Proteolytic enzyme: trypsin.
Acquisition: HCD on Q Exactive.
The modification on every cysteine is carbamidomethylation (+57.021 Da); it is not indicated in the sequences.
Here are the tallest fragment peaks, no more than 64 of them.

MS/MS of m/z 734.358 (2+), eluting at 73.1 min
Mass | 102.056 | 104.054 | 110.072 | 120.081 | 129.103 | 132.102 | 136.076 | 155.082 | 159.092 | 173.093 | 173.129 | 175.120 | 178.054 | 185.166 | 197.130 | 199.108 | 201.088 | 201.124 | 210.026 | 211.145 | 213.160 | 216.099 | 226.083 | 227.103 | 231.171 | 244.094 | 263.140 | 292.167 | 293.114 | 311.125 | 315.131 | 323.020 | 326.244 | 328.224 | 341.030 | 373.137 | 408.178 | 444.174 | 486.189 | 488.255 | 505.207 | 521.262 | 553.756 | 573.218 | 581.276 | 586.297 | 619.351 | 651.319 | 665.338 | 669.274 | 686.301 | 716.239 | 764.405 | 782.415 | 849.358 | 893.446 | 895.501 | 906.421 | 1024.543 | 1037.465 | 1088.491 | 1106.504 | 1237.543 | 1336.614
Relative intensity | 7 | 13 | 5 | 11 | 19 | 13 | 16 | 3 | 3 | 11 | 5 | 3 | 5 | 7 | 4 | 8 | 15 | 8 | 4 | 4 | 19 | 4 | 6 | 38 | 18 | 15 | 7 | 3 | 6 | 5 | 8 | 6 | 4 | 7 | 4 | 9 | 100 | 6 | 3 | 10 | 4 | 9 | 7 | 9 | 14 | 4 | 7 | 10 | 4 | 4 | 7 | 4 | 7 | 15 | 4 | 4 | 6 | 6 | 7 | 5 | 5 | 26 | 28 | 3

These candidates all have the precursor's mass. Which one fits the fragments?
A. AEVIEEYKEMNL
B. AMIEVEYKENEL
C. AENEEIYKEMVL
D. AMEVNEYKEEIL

Candidate C. Matched fragment ions of the b and y series: 3 for A, 2 for B, 16 for C and 2 for D.

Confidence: very strong, 99%
Labelled peaks: y1 132.102 | y2 231.171 | y5 619.351 | y6 782.415 | y7 895.501 | y8 1024.543 | b2 201.088 | b3 315.131 | b4 444.174 | b5 573.218 | b6 686.301 | b7 849.358 | b9 1106.504 | b9++ 553.756 | b10 1237.543 | b11 1336.614 | y2-H2O 213.160 | y6-H2O 764.405 | b6-NH3 669.274 | b9-H2O 1088.491 | a2 173.093 | int. ENE 373.137 | int. KEMV 488.255 | imm(E) 102.056 | imm(M) 104.054 | imm(Y) 136.076